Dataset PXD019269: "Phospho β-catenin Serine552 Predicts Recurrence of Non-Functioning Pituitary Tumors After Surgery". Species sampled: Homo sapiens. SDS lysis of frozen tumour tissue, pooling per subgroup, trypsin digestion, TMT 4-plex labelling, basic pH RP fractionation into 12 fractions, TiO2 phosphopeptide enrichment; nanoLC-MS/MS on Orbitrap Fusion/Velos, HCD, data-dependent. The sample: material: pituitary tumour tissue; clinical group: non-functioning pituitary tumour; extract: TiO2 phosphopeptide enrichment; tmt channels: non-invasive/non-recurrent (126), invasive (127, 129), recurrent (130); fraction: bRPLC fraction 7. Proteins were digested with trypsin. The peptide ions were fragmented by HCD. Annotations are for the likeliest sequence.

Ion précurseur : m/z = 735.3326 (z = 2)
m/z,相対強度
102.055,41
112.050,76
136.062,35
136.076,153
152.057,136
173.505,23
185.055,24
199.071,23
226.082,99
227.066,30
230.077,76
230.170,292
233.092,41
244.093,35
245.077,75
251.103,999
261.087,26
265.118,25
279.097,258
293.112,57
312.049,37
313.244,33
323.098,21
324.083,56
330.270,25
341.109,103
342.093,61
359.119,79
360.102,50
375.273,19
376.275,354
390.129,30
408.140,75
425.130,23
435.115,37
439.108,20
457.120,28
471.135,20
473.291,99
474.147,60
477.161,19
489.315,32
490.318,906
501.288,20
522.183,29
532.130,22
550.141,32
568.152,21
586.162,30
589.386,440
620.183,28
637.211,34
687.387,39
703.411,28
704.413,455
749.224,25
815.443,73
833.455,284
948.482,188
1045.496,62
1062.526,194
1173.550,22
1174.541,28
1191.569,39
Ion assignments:
102.055  Imm-E
136.076  Imm-Y
226.082  internal EN-H2O
227.066  internal DE-H2O
230.077  internal ND
230.170  intact tag
244.093  internal EN
245.077  internal DE
251.103  a2
261.087  b2-H2O
265.118  internal YE-CO
279.097  b2
293.112  internal YE
341.109  internal END-H2O
342.093  internal DED-H2O
359.119  internal END
360.102  internal DED
376.275  y1
390.129  b3-H2O
408.140  b3
473.291  y2-NH3
474.147  internal NDED
490.318  y2
522.183  b4
589.386  y3
620.183  b5-NH3
637.211  b5
687.387  y4-NH3
704.413  y4
749.224  b6-NH3
815.443  y5-H2O
833.455  y5
948.482  y6
1045.496  y7-NH3
1062.526  y7
1173.550  y8-H2O
1174.541  y8-NH3
1191.569  y8
Sequence: DYENDEDVNK[TMT6plex]
Estimated confidence: firm, 99%
PTMs: a TMT 6/10/11-plex tag on K10
Molecular formula: C58[13C]4H93N14[15N]O26
Theoretical neutral mass: 1468.6521 Da
Cleavages seen: 8 of 9
Source protein: Trafficking protein particle complex subunit 3 (TRAPPC3, O43617)
Position in protein: 33-42
Species: Homo sapiens
Neutral mass: 1468.651 Da
Residues the ladder does not order: D1-Y2